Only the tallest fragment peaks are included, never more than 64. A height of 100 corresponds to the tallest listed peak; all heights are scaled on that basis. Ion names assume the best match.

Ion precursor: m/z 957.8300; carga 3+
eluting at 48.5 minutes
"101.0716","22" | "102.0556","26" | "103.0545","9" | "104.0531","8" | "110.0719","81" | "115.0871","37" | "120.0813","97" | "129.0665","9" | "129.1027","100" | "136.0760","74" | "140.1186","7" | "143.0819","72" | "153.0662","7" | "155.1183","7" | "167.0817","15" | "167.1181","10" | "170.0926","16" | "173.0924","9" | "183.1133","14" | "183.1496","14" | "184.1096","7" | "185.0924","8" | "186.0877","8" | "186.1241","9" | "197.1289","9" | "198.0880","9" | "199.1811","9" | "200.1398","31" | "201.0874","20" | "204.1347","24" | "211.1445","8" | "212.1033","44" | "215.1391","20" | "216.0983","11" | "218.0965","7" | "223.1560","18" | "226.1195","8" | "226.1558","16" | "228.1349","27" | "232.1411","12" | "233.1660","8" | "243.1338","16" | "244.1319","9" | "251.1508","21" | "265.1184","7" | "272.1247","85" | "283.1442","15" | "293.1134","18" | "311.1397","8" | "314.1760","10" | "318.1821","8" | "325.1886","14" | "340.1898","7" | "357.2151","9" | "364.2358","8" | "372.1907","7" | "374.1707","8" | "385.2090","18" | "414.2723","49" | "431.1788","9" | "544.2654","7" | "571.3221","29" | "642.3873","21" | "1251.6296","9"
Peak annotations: y(1)-H2O = 129.1027, immonium F = 120.0813, b(3) = 272.1247, immonium H = 110.0719, immonium Y = 136.0760, b(2) = 143.0819, y(4) = 414.2723, a(2) = 115.0871, immonium E = 102.0556, y(2) = 204.1347, y(5) = 642.3873, int AE = 201.0874, int LT = 215.1391, b(4) = 385.2090, int EL = 243.1338, int PL-CO = 183.1496, int TA = 173.0924, y(2)-H2O = 186.1241, y(10) = 1251.6296, int LT-H2O = 197.1289, a(3) = 244.1319, int TAEE = 431.1788, a(4) = 357.2151, int LFG = 318.1821, int PL = 211.1445
Top hit: AAELFGLTAEEIYLVHDELDK[Succinyl]PLGK
Posterior probability: 90%
Also possible: nothing close
PTMs: succinylation on K21
Elemental formula: C131H203N29O43
Calculated monoisotopic mass: 2870.4590 Da
Matched intensity: 62%
Order not fixed by the main ion series: F5-V15, H16-D20, P22-L23, G24-K25

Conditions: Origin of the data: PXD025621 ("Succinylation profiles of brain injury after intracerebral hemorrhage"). Organism: Mus musculus. Recorded for this sample: strain: C57BL/6; material: brain tissue; treatment: sham (saline injection); time: 3 days after surgery; extract: succinyllysine-enriched peptides. Protein cleavage by trypsin. How were the spectra acquired? On Q Exactive HF, using HCD.